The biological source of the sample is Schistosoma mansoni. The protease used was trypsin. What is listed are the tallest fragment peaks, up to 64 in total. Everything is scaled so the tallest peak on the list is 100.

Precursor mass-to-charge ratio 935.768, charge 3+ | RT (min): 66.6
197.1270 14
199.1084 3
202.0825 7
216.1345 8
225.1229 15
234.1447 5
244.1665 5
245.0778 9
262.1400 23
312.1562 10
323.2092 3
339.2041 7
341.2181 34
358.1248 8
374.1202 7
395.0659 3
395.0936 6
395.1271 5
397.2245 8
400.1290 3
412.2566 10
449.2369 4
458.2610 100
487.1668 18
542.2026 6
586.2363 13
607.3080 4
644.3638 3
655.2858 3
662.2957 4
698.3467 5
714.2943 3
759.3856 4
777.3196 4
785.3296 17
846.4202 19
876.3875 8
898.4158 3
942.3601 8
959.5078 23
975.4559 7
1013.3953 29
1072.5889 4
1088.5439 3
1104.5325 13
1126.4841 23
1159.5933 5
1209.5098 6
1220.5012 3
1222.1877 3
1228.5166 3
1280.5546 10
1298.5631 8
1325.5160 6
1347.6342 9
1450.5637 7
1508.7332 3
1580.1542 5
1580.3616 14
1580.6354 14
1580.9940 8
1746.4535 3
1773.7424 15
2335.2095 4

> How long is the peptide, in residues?
Residues: 27.

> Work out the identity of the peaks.
197.1270 is internal-VP; 262.1400 is y2; 312.1562 is internal-PVD; 458.2610 is y4; 542.2026 is b5; 644.3638 is y6; 655.2858 is b6; 759.3856 is y7; 846.4202 is y8; 942.3601 is b9; 959.5078 is y9; 1013.3953 is b10; 1072.5889 is y10; 1126.4841 is b11; 1209.5098 is b12-H2O; 1280.5546 is b13-H2O; 1298.5631 is b13

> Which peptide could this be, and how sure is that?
{"N[+0.9840]GHMTLGDDALTAC[+57.0215]TSSIISDSVPVDK": "fairly high"}

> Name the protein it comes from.
LLGL domain-containing protein (A0A5K4FD99), residues 167 to 193.

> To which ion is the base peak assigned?
Identity of m/z 458.2610: y4 - the last 4 residues (PVDK), charge 1+.

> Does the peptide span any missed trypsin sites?
No site was missed.